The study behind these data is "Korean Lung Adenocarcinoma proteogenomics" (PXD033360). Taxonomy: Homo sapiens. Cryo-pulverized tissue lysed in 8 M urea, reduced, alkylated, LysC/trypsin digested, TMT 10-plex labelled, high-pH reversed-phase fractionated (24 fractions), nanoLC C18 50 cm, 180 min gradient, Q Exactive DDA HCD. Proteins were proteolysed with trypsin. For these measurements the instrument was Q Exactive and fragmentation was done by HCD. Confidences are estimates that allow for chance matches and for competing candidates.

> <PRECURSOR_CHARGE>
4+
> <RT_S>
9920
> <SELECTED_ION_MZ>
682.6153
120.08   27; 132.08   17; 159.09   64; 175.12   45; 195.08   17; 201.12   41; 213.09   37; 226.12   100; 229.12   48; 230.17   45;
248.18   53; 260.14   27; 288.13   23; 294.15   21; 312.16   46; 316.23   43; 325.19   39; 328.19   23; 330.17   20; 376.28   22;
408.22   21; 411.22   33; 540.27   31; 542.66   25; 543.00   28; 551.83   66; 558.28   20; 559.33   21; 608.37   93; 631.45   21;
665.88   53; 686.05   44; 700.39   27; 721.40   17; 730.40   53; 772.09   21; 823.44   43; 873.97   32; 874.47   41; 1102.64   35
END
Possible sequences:
1) ETVVEVPQVTWEDIGGLEDVK(tmt)R (prob. 90%)
Modifications: a TMT 6/10/11-plex tag on K21 | Chemical formula: C118[13C]4H196N29[15N]O40 | Theoretical neutral mass: 2726.4330 Da | Mass error: -0.3 ppm | Explained intensity: 77% | Backbone bonds with an ion: 10 of 21 | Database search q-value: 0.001 | Source protein: Transitional endoplasmic reticulum ATPase (VCP, P55072) | Order not shown by the fragments: E1-V3, V4-E5, V6-V9, G15-D19, V20-K21
Peaks accounted for:
226.12	internal PQ
608.37	y(9)²⁺
551.83	y(8)²⁺
159.09	imm. W
665.88	y(10)²⁺
730.40	y(11)²⁺
229.12	internal VE
312.16	b(3)-H2O
230.17	whole tag
175.12	y(1)
316.23	y(3)²⁺
823.44	y(12)²⁺
201.12	internal TV
874.47	y(13)²⁺ M+1
325.19	internal VPQ
213.09	b(2)-H2O
1102.64	y(8)
411.22	b(4)-H2O
873.97	y(13)²⁺
540.27	b(5)-H2O
260.14	internal TW-CO
288.13	internal TW
328.19	internal VVE
631.45	y(3)
558.28	b(5)
330.17	b(3)
721.40	y(11)-H2O²⁺